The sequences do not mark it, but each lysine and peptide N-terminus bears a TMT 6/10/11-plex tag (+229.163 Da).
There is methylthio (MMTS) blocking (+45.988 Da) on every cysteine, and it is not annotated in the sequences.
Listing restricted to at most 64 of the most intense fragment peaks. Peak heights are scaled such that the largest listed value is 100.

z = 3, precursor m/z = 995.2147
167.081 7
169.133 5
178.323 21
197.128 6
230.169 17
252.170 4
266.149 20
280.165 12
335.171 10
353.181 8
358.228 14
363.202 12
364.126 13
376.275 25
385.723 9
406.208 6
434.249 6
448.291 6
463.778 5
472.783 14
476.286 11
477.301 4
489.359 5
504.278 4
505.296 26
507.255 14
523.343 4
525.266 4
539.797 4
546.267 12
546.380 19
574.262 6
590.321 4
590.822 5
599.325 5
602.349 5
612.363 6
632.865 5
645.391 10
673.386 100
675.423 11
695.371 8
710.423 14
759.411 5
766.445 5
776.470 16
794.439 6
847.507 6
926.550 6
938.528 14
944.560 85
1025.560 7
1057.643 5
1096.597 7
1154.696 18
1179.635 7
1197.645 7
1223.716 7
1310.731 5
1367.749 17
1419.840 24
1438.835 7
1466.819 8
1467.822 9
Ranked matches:
1) QFPAPPASATLGVPVS[+79.9663]PLPATEGLK - 99%
PTMs: phosphorylation on S16 | Calculated mass: 2982.6237 Da | Error: -0.5 ppm | Bond coverage: 20 of 24 | Protein: Nascent polypeptide-associated complex subunit alpha, muscle-specific form (Naca, P70670) | Location: 455-479 | Observed mass: 2982.622 Da | Order not fixed by the main ion series: P5-A7, P14-S16
Annotated peaks: 169.133 VP-CO internal, 197.128 VP internal, 230.169 whole tag, 266.149 PAP internal, 353.181 PPAS internal, 358.228 b1, 363.202 PAPP internal, 364.126 PVS[+79.9663] internal, 376.275 y1, 463.778 y7-H2O²⁺, 472.783 y7²⁺, 477.301 a2, 489.359 y2, 505.296 b2, 525.266 PPASAT internal, 546.380 y3, 574.262 PVS[+79.9663]PL internal, 602.349 b3, 612.363 y10-H3PO4²⁺, 645.391 a4, 673.386 b4, 675.423 y4, 710.423 y12-H3PO4²⁺, 759.411 y12²⁺, 776.470 y5, 847.507 y6, 926.550 y7-H2O, 938.528 b7, 944.560 y7, 1025.560 b8, 1057.643 y8, 1096.597 b9, 1154.696 y9, 1179.635 b10-H2O, 1197.645 b10, 1223.716 y10-H3PO4, 1310.731 b11, 1367.749 b12, 1419.840 y12-H3PO4, 1466.819 b13, 1467.822 b13 iso1

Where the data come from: Biological source: Mus musculus. Recorded for this sample: strain: C57BL/6J; material: quadriceps muscle; extract: TiO2 phosphopeptide enrichment (acetyl-lysine flow-through); sex: female; mixed groups: young, aged, aged + Corylin, pooled reference. Enzyme used for proteolysis: trypsin. Acquired on Orbitrap Fusion Lumos.